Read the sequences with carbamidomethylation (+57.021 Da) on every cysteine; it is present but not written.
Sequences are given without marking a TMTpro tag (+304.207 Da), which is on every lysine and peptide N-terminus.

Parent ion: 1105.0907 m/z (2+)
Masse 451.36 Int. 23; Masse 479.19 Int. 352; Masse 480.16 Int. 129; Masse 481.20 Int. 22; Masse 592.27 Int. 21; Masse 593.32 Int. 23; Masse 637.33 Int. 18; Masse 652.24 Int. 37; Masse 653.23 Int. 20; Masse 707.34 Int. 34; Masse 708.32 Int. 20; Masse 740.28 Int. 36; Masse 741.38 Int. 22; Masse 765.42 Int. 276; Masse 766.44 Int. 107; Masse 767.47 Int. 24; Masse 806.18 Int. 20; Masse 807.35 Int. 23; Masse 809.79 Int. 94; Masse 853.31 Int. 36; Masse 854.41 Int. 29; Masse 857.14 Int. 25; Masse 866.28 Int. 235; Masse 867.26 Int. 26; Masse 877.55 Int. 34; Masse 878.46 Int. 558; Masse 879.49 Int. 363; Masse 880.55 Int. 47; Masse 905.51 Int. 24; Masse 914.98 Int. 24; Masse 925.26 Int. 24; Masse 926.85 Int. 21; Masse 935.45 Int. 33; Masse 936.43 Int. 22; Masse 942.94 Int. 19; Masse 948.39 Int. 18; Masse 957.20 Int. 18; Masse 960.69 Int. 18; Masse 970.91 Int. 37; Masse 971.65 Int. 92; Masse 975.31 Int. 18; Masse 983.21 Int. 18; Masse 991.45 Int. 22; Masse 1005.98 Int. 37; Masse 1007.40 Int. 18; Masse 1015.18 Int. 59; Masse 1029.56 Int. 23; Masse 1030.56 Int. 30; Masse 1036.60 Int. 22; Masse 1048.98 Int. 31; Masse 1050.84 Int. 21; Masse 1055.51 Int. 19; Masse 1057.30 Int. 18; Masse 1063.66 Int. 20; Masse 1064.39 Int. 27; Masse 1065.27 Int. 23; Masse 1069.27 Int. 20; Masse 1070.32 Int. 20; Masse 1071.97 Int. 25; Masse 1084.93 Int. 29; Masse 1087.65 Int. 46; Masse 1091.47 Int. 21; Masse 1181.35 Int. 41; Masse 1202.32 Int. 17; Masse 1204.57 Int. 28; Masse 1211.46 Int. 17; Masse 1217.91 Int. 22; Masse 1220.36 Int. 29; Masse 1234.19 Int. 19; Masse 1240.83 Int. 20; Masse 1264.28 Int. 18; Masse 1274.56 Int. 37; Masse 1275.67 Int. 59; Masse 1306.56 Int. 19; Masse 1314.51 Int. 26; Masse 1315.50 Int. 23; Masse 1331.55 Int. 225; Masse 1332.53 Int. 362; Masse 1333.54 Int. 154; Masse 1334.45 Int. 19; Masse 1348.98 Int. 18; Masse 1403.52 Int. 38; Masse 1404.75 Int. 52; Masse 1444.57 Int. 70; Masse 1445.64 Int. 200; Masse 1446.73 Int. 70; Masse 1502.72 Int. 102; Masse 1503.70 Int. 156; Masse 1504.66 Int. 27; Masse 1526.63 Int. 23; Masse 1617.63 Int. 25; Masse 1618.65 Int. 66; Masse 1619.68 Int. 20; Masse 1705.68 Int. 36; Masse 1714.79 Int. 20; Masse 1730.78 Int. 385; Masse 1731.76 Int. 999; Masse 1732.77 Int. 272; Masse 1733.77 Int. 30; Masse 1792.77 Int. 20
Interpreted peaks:
b5: 878.46
b13: 1730.78
b5 isotope: 879.49
y4: 479.19
b4: 765.42
y12: 1331.55
y4 isotope: 480.16
b4 isotope: 766.44
b11: 1502.72
y13: 1444.57
b10: 1403.52
b3: 652.24
b9: 1274.56
y6: 707.34
y8: 935.45
y12-NH3: 1314.51
b12: 1617.63
y12-NH3 isotope: 1315.50
y8 isotope: 936.43
y5: 592.27
b3 isotope: 653.23
y6 isotope: 708.32
Top candidate: AEFILPNGQEVDLPISY (near certain)
Mods: only the fixed ones | Theoretical neutral mass: 2208.1639 Da | Error: +1.3 ppm | Share of listed intensity explained: 40% | Backbone bonds with an ion: 8 of 16 | Source protein: Microtubule-associated protein 1B (MAP1B, P46821) | Neutral mass: 2208.167 Da | Residues the ladder does not order: A1-F3, P6-Q9, P14-Y17

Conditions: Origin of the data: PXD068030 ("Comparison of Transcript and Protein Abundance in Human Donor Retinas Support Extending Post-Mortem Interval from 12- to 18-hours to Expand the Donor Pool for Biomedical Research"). Organism: Homo sapiens. Protein digestion was performed with trypsin. The spectra come from Orbitrap Eclipse, and fragmentation was by CID. MS2 resolution: low (0.5 m/z tolerance).